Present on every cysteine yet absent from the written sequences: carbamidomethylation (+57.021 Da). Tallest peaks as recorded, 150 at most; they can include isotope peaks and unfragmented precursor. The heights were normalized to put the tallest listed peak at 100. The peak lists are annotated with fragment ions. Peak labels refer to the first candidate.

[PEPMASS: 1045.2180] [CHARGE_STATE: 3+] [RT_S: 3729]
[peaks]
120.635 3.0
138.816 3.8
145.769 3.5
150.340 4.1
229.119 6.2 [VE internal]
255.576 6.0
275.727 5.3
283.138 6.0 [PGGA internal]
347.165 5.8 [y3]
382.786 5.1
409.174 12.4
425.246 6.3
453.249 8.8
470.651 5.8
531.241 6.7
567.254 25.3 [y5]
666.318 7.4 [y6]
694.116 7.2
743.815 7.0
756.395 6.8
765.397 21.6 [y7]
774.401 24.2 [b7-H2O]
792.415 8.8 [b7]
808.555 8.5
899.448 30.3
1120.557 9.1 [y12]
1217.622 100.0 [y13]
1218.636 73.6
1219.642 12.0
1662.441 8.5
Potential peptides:
  ELTFTTVLSDQQVVELIPGGAGIVVGYGDR (confidence 60%)

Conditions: Source species: Homo sapiens. Peptides were produced with trypsin as the protease. Method used for fragmentation: HCD.